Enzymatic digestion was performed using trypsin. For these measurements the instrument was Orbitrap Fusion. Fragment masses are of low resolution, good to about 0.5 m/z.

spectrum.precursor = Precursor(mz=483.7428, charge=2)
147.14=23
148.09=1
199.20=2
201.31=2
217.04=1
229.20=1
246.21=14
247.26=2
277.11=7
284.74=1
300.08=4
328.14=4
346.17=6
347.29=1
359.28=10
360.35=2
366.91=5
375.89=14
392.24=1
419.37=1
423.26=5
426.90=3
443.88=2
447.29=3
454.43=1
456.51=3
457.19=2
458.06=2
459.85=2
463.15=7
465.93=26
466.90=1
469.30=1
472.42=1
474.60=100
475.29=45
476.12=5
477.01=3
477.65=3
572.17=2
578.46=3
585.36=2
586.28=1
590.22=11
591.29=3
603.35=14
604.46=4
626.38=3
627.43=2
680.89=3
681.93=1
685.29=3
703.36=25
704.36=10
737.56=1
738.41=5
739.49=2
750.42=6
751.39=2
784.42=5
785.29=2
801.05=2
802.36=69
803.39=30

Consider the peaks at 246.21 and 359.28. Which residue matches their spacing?
The gap comes to 113.07. The residue that fits is leucine or isoleucine (L/I), residue mass 113.08.

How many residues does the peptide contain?
Number of residues: 8.

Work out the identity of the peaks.
y1 147.14
y2 246.21
y3 359.28
y5 603.35
y6 750.42
y6²⁺ 375.89
y4-NH3 457.19
b3-H2O 346.17
b5-H2O 590.22
b6-H2O 703.36
b7-H2O 802.36
prec-H2O²⁺ 474.60
y3 iso1 360.35
b5-H2O iso1 591.29
y5 iso1 604.46
b6-H2O iso1 704.36
y6 iso1 751.39
b7-H2O iso1 803.39

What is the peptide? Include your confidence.
ESFEDLVK
Assignment confidence: 99%
Close rivals: none

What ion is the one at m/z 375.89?
m/z 375.89 is identified as y6²⁺, representing the last 6 residues (FEDLVK), charge 2+.

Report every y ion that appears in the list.
y1, y2, y3, y5 and y6.

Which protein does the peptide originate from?
Diaminopimelate decarboxylase (lysA, A0AAC9QXV5), residues 408 to 415.